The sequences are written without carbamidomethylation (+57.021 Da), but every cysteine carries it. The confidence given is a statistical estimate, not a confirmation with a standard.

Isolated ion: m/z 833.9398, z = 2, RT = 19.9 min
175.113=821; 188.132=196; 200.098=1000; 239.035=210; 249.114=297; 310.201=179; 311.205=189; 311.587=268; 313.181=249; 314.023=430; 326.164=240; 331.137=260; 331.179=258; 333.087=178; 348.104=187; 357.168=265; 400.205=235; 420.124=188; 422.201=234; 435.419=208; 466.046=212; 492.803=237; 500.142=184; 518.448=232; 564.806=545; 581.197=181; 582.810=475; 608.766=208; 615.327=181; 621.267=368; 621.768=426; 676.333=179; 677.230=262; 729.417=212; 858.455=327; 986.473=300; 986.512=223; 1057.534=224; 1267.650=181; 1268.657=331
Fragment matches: 175.113 = y1, 729.417 = y6, 858.455 = y7, 986.512 = y8, 1057.534 = y9, 1267.650 = y11, 200.098 = b2, 313.181 = b3, 400.205 = b4
Leading candidate: AQLSPLAQELQEALR
Posterior probability: 0.99
Competing matches: none
Formula: C72H123N21O24; Calculated monoisotopic mass: 1665.9050 Da; Precursor mass error: -23.9 ppm; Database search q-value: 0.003

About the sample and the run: Sample organism: Gallus gallus. Serum proteins reduced with DTT, alkylated with iodoacetamide, trypsin-digested; nanoLC on C18 (30 min gradient) coupled to Bruker impact II Q-TOF, positive-mode CID MS/MS; each sample injected in triplicate. Experimental condition: strain: Hy-line Brown; material: serum; heat stress: chronic cyclic 27-35 °C; method: nanoLC-MS/MS Q-TOF positive mode. Protease used: trypsin.